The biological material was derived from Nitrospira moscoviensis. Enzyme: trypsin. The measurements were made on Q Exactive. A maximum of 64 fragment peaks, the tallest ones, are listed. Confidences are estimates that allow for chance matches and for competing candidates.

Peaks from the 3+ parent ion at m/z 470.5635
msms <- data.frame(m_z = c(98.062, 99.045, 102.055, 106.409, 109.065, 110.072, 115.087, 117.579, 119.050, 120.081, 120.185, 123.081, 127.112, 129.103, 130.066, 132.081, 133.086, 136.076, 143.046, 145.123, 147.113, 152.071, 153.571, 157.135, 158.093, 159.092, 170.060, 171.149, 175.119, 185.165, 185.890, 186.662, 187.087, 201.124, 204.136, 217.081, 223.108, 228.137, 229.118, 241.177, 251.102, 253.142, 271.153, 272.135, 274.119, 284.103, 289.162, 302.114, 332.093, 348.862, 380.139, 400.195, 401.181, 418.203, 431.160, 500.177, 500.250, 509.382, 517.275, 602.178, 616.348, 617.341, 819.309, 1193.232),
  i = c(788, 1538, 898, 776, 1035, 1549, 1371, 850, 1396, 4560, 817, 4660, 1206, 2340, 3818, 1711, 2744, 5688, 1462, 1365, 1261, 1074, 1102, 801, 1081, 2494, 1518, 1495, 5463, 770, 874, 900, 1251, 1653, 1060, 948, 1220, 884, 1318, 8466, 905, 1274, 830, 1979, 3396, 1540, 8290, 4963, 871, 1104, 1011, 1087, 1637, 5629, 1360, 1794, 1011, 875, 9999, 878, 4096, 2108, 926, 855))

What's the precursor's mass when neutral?
By the relation M = (m/z − 1.00728) × 3, M is 1408.669 Da.

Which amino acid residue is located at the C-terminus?
It is arginine (R).

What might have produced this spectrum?
DWESYLVVENR
Conf.: almost certain, 99%

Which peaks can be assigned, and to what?
175.119 → y1
289.162 → y2
418.203 → y3
517.275 → y4
616.348 → y5
302.114 → b2
431.160 → b3
158.093 → y1-NH3
271.153 → y2-H2O
272.135 → y2-NH3
400.195 → y3-H2O
401.181 → y3-NH3
500.250 → y4-NH3
284.103 → b2-H2O
500.177 → b4-H2O
274.119 → a2
201.124 → internal VE-CO
217.081 → internal ES
223.108 → internal SY-CO
229.118 → internal VE
251.102 → internal SY
102.055 → Imm-E
136.076 → Imm-Y
159.092 → Imm-W

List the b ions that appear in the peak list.
b2 and b3.

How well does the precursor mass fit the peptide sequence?
The error is +4.5 ppm, given a calculated m/z of 470.5614.

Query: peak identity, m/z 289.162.
At m/z 289.162 the ion is y2, which denotes the last 2 residues (NR), charge 1+.